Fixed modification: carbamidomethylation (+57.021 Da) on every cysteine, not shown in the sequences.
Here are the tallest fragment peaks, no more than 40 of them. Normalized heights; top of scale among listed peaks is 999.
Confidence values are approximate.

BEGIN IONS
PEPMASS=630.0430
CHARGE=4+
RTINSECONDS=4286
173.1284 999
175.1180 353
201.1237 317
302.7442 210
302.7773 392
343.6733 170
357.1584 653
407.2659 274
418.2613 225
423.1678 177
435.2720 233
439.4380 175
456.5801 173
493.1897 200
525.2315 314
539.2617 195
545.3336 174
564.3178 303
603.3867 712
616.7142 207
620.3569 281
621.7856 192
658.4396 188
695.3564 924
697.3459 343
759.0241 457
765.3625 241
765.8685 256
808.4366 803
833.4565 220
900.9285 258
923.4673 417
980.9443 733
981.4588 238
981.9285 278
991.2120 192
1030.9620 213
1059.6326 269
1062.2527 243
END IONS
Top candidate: CPVTVCGDVHGQFHDLMELFR
Certainty: 0.99
Lower-ranked matches: nothing close
Molecular formula: C109H165N31O32S3 | Theoretical neutral mass: 2516.1399 Da | Error: +1.2 ppm | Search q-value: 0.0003 | Measured neutral mass: 2516.143 Da
Peak identities: 175.1180 (y1), 357.1584 (b3), 435.2720 (y3), 539.2617 (b5-H2O), 564.3178 (y4), 695.3564 (y5), 765.3625 (y12++), 765.8685 (y12++ isotope), 808.4366 (y6), 900.9285 (y15++), 923.4673 (y7), 980.9443 (y16++)

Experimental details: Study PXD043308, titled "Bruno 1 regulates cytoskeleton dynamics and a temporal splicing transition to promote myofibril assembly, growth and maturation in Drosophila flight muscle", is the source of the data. Organism of origin: Drosophila melanogaster. The study examines how the CELF family RNA-binding protein Bruno 1 (Bru1) controls myofibril assembly, growth and maturation and a developmental splicing transition in Drosophila indirect flight muscle. Whole-proteome label-free mass spectrometry compared control (w1118) and bru1 mutant (bru1M2) flight muscle at 72 h after puparium formation and in 1-day adults, with 4 biological replicates per genotype, alongside mRNA-Seq. Recorded for this sample: material: flight muscle. Proteolysis was carried out with trypsin. Instrument used: Q Exactive HF. Fragmentation used: HCD.